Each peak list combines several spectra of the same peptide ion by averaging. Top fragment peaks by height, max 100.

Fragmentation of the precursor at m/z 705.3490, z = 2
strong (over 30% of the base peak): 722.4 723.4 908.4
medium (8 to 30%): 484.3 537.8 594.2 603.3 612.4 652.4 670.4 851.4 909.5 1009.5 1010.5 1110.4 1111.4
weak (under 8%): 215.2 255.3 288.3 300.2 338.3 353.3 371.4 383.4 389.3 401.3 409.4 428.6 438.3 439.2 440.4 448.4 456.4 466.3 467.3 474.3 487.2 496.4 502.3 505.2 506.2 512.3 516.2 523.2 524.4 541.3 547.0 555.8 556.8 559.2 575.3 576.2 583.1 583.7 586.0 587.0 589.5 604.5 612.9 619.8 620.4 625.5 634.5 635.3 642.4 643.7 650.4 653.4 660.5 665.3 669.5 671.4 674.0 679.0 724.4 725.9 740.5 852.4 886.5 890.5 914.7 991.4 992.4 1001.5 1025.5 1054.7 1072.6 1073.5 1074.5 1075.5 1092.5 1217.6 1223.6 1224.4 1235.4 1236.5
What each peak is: y2 (338.3), y6 (722.4), y7 (851.4), y8 (908.4), y9 (1009.5), y9^2 (505.2), y10 (1110.4), y10^2 (555.8), y11 (1223.6), y11^2 (612.4), b3 (300.2), b4 (401.3), b5 (502.3), b6 (559.2), b11 (1072.6), y11-18^2 (603.3), b5-18 (484.3), b6-18 (541.3), b7-18 (670.4), b7-18+i (671.4), y6+i (723.4), y7+i (852.4), y8+i (909.5), y9+i (1010.5), b11+i (1073.5), y10+i (1111.4), y11+i (1224.4)
Rank 1: SVITTGEPESAYR
Assignment confidence: secure
Modifications: none; Elemental formula: C60H96N16O23; Matched intensity: 70%; Bond coverage: 7 of 12; Protein's organism: Escherichia coli

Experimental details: In terms of species, the sample is from Escherichia coli. The method of fragmentation was CID. Expect fragment mass errors of up to 0.5 m/z.